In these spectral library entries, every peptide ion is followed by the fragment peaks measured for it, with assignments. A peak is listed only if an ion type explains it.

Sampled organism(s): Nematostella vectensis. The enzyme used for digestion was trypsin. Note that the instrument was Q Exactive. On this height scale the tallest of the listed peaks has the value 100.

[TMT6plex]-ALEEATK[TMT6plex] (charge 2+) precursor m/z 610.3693
[230.17]=100 (cleaved tag),[273.21]=22 (a1),[301.21]=57 (b1),[376.27]=29 (y1),[386.30]=8 (a2),
[414.29]=26 (b2),[459.31]=2 (y2-H2O),[477.32]=23 (y2),[515.34]=6 (a3),[543.33]=30 (b3),
[548.36]=29 (y3),[601.36]=16 (prec-H2O(2+)),[644.38]=7 (a4),[659.39]=4 (y4-H2O),[672.37]=37 (b4),
[677.40]=28 (y4),[715.42]=4 (a5),[743.41]=22 (b5),[788.44]=4 (y5-H2O),[806.44]=28 (y5),
[816.47]=3 (a6),[826.45]=2 (b6-H2O),[844.46]=14 (b6),[919.53]=32 (y6)
Conf.: very high, 99%

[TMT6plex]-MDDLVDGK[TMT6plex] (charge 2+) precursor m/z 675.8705
[104.05]=1 (immonium M),[230.17]=84 (cleaved tag),[333.21]=10 (a1),[361.21]=14 (b1),[376.27]=19 (y1),
[433.30]=100 (y2),[476.24]=31 (b2),[531.30]=1 (y3-NH3),[548.32]=22 (y3),[591.26]=66 (b3),
[647.39]=12 (y4),[666.86]=9 (prec-H2O(2+)),[704.35]=24 (b4),[760.47]=28 (y5),[775.42]=5 (a5),
[803.41]=18 (b5),[875.50]=18 (y6),[900.43]=2 (b6-H2O),[918.44]=64 (b6),[975.46]=4 (b7),
[990.53]=12 (y7)
Conf.: very high, 99%